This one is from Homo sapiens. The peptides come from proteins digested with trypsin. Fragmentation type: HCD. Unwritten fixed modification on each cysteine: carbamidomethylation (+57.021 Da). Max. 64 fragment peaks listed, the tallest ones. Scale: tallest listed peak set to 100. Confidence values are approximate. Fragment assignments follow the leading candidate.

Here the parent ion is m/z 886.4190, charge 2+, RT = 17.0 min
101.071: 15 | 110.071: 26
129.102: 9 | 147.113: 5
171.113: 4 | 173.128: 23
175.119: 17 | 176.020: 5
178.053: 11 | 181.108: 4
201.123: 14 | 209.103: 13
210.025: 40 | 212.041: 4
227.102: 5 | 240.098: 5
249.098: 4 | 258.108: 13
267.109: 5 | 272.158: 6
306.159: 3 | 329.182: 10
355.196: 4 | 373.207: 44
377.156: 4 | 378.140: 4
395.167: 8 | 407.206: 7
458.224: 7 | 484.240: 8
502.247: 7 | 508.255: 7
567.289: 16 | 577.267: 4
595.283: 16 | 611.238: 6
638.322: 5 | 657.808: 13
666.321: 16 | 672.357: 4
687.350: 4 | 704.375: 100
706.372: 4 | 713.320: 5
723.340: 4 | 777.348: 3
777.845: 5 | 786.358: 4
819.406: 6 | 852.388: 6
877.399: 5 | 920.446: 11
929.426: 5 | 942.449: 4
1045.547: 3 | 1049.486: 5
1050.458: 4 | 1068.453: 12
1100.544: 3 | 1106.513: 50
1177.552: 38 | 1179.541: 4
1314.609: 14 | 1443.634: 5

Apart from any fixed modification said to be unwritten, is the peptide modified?
Yes, the following: deamidation on Q4.

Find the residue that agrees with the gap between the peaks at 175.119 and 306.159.
Spacing 131.040 -> methionine (M), residue mass 131.040.

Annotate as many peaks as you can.
y1 +R (175.119), y2 +M (306.159), y3 +T (407.206), y4 +T (508.255), y6 +PV (704.375), y7 +D (819.406), y8 +T (920.446), y9 +E (1049.486), y10 +G (1106.513), y11 +A (1177.552), y12 +H (1314.609), y12 2+ (657.808), y14 2+ +QQ(+0.98) (786.358), b2 +TV (201.123), b3 +Q (329.182), b4 +Q(+0.98) (458.224), b5 +H (595.283), b6 +A (666.321), b7 +G (723.340), b8 +E (852.388), b10 +TD (1068.453), y6-NH3 (687.350), y13-H2O 2+ (713.320), y14-H2O 2+ (777.348), y14-NH3 2+ (777.845), b5-H2O (577.267), b10-H2O (1050.458), a2 (173.128), a5 (567.289), a6 (638.322), HA-CO internal (181.108), HA internal (209.103), QQ(+0.98) internal (258.108), Q(+0.98)H internal (267.109), QQ(+0.98)H internal (395.167), imm(Q) (101.071), imm(H) (110.071)

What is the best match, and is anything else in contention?
TVQQ(+0.98)HAGETDPVTTMR
Assignment confidence: secure
Next best: nothing close

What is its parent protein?
Hydroxyacylglutathione hydrolase, mitochondrial (HAGH, Q16775), residues 279 to 294.

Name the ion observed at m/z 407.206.
The m/z 407.206 peak is y3, meaning the last 3 residues (TMR), charge 1+.